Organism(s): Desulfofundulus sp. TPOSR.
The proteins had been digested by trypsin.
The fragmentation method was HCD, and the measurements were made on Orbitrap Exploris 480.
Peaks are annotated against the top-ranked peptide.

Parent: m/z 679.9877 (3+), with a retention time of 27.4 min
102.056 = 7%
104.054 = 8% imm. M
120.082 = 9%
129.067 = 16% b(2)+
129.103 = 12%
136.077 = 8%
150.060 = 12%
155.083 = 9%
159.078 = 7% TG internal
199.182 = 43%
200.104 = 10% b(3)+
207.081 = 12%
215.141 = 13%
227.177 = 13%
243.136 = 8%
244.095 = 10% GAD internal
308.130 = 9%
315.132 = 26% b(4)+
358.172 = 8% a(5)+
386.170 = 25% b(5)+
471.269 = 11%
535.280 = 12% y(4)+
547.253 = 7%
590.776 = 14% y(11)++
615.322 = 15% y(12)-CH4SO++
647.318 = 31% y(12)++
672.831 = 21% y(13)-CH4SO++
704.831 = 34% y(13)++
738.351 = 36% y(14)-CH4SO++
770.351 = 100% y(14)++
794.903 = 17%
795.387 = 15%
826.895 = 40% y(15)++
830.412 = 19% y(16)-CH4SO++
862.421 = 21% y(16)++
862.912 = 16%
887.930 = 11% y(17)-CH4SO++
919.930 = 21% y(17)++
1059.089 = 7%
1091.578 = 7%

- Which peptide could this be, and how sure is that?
  AGADAIMDLSTGGDIDGM[+15.9949]RR
Confidence: confident, 99%
Lower-ranked matches: none in contention

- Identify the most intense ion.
  m/z 770.351: y(14)++, the last 14 residues (MDLSTGGDIDGMRR), charge 2+.

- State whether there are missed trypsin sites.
  Cleavage was missed after R19, for a total of 1.

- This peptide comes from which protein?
  Phosphomethylpyrimidine synthase (bzaB, A0A6N7IVW3, Desulfofundulus thermobenzoicus), residues 89 to 108; number of other genes with the same peptide: 1.

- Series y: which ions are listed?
  y4, y11, y12, y13, y14, y15, y16 and y17.